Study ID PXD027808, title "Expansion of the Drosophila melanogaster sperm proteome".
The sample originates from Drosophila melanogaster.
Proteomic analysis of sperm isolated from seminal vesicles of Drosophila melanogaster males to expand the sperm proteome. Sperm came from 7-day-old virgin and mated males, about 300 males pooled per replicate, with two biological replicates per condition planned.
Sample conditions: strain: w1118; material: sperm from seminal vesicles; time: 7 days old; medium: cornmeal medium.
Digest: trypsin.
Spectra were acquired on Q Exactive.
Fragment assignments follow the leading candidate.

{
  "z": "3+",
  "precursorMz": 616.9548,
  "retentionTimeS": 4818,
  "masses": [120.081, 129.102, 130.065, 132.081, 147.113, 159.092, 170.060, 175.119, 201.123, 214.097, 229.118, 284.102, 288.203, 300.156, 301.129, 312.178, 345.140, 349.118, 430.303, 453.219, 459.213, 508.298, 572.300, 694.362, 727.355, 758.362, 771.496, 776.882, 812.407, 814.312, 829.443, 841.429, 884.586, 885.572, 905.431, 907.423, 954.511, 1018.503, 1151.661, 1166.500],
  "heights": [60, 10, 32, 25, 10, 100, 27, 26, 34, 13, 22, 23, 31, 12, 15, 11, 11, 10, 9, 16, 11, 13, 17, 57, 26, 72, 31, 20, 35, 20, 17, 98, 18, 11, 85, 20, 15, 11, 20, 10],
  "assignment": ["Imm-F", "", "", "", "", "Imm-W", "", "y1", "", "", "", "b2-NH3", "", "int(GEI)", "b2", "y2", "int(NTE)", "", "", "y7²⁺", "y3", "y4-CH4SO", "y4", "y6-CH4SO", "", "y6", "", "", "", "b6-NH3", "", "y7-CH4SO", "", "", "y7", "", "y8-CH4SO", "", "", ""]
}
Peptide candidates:
1. WNTENWLFGEIM(+15.99)HR	very strong
Elemental formula: C84H117N23O23S; Theoretical neutral mass: 1847.8413 Da; Error: +0.7 ppm; Bond coverage: 7 of 13; Source protein: GH26960p (Porin2, Q9VKP2); Protein positions: 76-89; Protein's organism: Drosophila melanogaster; Measured neutral mass: 1847.843 Da
Likely interfering peptide: SNM(+15.99)LDLLGIIK, 2+, precursor 616.85. Ions: y1 147.113, b3 349.118, y4 430.303, y7 771.496, y8 884.586